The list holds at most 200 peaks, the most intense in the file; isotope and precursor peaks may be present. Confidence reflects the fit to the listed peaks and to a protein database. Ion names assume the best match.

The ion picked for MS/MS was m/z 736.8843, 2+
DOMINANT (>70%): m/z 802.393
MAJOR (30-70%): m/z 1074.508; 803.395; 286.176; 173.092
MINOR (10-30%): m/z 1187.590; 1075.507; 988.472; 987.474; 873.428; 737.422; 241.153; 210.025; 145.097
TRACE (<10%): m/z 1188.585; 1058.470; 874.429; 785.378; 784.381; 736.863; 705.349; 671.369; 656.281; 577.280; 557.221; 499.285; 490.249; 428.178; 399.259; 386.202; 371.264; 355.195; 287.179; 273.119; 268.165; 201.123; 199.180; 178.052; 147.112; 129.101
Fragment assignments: 147.112 -> y1 +K, 490.249 -> y4 +DEV, 577.280 -> y5 +S, 802.393 -> y8 +PGA, 873.428 -> y9 +A, 987.474 -> y10 +N, 1074.508 -> y11 +S, 1187.590 -> y12 +L, 173.092 -> b2 +TA, 286.176 -> b3 +L, 399.259 -> b4 +L, 671.369 -> b7 +SNA, 129.101 -> y1-H2O, 784.381 -> y8-H2O, 268.165 -> b3-H2O, 145.097 -> a2, 371.264 -> a4, 201.123 -> internal LS, 273.119 -> internal SNA, 386.202 -> internal LSNA, 428.178 -> internal PGASD, 557.221 -> internal PGASDE, 287.179 -> b3+i, 785.378 -> y8-H2O+i, 803.395 -> y8+i, 874.429 -> y9+i, 988.472 -> y10+i, 1075.507 -> y11+i, 1188.585 -> y12+i
Peptide call: TALLSNAPGASDEVK 99%
Formula: C62H105N17O24 | Error: +1.5 ppm | Matched intensity: 86% | Bonds covered: 9 of 14 | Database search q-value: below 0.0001 | Protein match: HAD family hydrolase (RAM_41030, A0A9R0P5F5) | Position in protein: 30-44

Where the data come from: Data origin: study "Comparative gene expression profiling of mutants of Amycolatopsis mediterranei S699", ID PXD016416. The sample was sourced from Amycolatopsis mediterranei S699. Conditions of this sample: material: cells. Protease: trypsin. Spectra from Q Exactive.